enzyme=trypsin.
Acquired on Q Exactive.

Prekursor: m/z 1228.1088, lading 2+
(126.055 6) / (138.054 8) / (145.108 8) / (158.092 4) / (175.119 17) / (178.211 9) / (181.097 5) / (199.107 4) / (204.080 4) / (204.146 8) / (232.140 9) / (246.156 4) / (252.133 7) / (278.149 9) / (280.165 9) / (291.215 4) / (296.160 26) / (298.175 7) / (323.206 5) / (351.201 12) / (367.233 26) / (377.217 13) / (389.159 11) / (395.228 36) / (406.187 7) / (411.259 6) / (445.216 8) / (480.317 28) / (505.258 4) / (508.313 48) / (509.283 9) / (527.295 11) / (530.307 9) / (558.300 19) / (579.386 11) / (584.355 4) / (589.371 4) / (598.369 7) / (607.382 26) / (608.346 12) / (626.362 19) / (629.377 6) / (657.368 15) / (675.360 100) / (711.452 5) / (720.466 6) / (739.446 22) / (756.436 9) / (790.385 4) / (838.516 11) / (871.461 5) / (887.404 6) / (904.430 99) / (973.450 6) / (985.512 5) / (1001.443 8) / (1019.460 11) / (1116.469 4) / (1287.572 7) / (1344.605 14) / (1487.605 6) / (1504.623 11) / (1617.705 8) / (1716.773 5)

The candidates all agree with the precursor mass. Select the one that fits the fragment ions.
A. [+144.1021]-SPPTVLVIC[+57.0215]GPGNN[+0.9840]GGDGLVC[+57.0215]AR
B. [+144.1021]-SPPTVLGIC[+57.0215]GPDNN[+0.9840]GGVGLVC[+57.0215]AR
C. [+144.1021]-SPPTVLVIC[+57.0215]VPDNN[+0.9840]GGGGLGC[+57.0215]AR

(A)

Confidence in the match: 99%
Identified fragments: 145.108 [intact tag], 158.092 [y1-NH3], 175.119 [y1], 181.097 [PT-H2O internal], 199.107 [PT internal], 204.146 [a1], 232.140 [b1], 246.156 [y2], 278.149 [PPT-H2O internal], 280.165 [PTV-H2O internal], 296.160 [PPT internal], 298.175 [PTV internal], 389.159 [y3-NH3], 395.228 [PPTV internal], 406.187 [y3], 411.259 [PTVL internal], 505.258 [y4], 508.313 [PPTVL internal], 509.283 [b4-H2O], 527.295 [b4], 598.369 [a5], 607.382 [PPTVLV internal], 608.346 [b5-H2O], 626.362 [b5], 675.360 [y6], 711.452 [a6], 739.446 [b6], 790.385 [y7], 838.516 [b7], 887.404 [y9-NH3], 904.430 [y9], 1001.443 [y10-H2O], 1019.460 [y10], 1116.469 [y11-NH3], 1287.572 [y13], 1344.605 [y14], 1487.605 [y15-NH3], 1504.623 [y15], 1617.705 [y16], 1716.773 [y17]